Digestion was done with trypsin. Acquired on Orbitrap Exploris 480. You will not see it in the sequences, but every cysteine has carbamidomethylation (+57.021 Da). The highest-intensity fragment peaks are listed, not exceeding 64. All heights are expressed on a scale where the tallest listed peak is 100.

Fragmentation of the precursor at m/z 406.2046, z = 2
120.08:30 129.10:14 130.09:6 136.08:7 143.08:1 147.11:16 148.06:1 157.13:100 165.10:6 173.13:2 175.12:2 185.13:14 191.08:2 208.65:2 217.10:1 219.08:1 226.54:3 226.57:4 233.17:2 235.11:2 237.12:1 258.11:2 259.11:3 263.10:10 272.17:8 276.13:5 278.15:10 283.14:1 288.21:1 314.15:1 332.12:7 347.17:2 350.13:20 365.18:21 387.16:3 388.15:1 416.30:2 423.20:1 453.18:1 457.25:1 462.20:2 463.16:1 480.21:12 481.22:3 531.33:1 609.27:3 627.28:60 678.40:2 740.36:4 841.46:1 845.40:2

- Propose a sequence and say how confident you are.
  AIFDSMK
Estimated confidence: very strong

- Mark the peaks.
  F immonium (120.08) | y1-H2O+ (129.10) | y1-NH3+ (130.09) | y1+ (147.11) | a2+ (157.13) | b2+ (185.13) | int. SM-CO (191.08) | int. SM (219.08) | int. FD-CO (235.11) | int. FD (263.10) | y2+ (278.15) | y5++ (314.15) | int. FDS-H2O (332.12) | y3-H2O+ (347.17) | int. FDS (350.13) | y3+ (365.18) | y4-H2O+ (462.20) | y4+ (480.21) | y5-H2O+ (609.27) | y5+ (627.28) | y6+ (740.36)

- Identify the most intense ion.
  The ion a2+ accounts for m/z 157.13: the first 2 residues (AI), charge 1+, minus CO.

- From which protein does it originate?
  Carbohydrate ABC transporter substrate-binding protein, CUT1 family (Ferpe_1239, H9UCT4), residues 368 to 374.